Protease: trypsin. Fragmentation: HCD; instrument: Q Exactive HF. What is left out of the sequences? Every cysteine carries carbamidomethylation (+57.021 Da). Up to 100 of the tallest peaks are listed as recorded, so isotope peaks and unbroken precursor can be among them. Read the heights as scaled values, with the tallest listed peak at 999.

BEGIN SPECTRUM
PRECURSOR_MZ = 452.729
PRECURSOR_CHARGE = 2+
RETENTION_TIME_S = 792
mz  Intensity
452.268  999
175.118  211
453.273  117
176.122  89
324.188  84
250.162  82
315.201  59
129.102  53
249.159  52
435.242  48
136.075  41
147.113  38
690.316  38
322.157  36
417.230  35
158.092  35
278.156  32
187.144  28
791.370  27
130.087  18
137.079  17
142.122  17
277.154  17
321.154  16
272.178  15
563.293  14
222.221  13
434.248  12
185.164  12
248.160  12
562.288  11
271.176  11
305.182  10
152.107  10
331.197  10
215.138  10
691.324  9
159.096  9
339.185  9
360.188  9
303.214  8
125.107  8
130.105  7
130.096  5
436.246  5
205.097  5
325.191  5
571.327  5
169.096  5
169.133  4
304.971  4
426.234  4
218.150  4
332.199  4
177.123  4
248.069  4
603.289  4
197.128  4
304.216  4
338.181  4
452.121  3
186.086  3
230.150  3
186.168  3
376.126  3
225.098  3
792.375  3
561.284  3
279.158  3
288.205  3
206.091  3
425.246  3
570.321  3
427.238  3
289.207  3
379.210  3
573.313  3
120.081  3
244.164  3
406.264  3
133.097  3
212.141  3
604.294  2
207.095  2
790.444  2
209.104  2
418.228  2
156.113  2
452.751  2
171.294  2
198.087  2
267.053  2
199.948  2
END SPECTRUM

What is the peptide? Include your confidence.
LTSCQPAK
P(correct): 99%
Other possibilities: none close

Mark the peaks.
129.10: y1-H2O, 130.09: y1-NH3, 130.11: y1-H2O isotope, 147.11: y1, 187.14: a2, 197.13: b2-H2O, 215.14: b2, 218.15: y2, 315.20: y3, 425.25: y4-H2O, 426.23: y4-NH3, 603.29: y5, 604.29: y5 isotope, 690.32: y6, 691.32: y6 isotope, 791.37: y7, 792.38: y7 isotope

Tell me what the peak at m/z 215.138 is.
Ion: b2. m/z: 215.138. Corresponds to the first 2 residues (LT), charge 1+.

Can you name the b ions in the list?
b2.

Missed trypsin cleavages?
There are none.